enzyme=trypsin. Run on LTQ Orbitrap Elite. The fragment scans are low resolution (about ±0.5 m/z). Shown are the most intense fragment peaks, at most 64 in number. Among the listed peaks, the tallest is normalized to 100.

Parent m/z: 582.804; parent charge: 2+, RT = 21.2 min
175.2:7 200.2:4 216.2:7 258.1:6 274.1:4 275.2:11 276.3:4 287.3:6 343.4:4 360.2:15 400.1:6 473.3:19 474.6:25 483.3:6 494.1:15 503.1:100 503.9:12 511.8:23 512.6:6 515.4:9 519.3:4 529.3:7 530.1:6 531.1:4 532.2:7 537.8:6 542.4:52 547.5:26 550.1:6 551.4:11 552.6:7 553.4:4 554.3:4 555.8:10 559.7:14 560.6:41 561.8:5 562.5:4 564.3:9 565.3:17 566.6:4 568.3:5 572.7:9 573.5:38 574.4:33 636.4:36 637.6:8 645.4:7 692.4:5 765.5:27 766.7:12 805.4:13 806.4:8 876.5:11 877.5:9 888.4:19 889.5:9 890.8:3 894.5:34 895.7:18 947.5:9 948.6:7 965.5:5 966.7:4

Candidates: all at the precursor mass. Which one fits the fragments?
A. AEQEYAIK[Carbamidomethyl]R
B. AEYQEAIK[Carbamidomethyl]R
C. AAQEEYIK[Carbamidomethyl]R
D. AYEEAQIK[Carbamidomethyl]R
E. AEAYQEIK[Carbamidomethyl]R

AAQEEYIK[Carbamidomethyl]R (C). b and y ions with a match: 6 for A, 6 for B, 12 for C, 7 for D and 6 for E.

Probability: 90%
Fragment assignments: precursor-H2O²⁺ = 573.5, y4 = 636.4, y6 = 894.5, y5 = 765.5, y8²⁺ = 547.5, y7²⁺ = 511.8, y3 = 473.3, y6 iso1 = 895.7, y2 = 360.2, b7 = 805.4, y6-H2O = 876.5, b7 iso1 = 806.4, y4 iso1 = 637.6, b5 = 529.3, y1 = 175.2, b4 = 400.1, b6 = 692.4